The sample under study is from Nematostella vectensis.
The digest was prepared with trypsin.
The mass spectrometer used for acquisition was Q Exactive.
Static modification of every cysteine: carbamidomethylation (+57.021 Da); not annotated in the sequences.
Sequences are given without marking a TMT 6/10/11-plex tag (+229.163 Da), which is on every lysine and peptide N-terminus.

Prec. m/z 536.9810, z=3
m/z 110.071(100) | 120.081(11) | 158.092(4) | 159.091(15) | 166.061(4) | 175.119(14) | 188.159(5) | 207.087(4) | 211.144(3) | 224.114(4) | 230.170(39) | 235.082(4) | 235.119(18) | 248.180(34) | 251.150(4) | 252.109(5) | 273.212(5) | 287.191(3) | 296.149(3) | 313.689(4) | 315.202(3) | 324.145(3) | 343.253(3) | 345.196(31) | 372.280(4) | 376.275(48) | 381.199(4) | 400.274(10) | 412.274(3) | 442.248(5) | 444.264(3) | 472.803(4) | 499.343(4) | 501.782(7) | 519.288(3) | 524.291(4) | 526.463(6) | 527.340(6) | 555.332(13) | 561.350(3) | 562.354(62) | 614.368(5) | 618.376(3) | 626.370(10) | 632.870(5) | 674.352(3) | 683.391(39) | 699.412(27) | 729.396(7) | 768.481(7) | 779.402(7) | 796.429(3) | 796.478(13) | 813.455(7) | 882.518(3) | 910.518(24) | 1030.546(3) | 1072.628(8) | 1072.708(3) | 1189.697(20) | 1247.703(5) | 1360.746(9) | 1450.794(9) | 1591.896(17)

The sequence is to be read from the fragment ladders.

Precursor m/z = 536.9810, charge = 3+, neutral mass = 1607.921 Da.

y series | from C-terminus | start H2O + H+ (19.018):
y1 376.275: +357.257 = K(+229.16)
y2 562.354: +186.079 = W
y3 699.412: +137.058 = H
y4 813.455: +114.043 = N
End of the y ladder to MH+: 795.47 = a stretch that the mass alone does not identify

b series read N-terminus first; origin at a proton (1.007):
b1 345.196: +344.189 = D with the terminal +229.16
b2 442.248: +97.052 = P
b3 555.332: +113.084 = L/I
b4 626.370: +71.038 = A
b5 683.391: +57.021 = G
b6 796.478: +113.087 = L/I
b7 910.518: +114.040 = N
Step from the final b ion to the whole peptide (MH+ - H2O): 680.40 = a stretch that the mass alone does not identify

The matching sequence is DPLAGLNHWK, which has a calculated mass of 1607.919 Da. The masses do not tell L from I, so that choice is not read from the ladders.

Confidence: 99%
Annotation: y1 (376.275), y2 (562.354), y3 (699.412), y4 (813.455), y9++ (632.870), b1 (345.196), b2 (442.248), b3 (555.332), b4 (626.370), b5 (683.391), b6 (796.478), b7 (910.518), b8++ (524.291), y4-NH3 (796.429), y7-NH3++ (519.288), y9-NH3 (1247.703), b8-NH3 (1030.546), a3 (527.340), a6 (768.481), a7 (882.518), int PL (211.144), int NH-CO (224.114), int NH (252.109), int HW-CO (296.149), int HW (324.145), immonium H (110.071), immonium W (159.091), intact tag (230.170)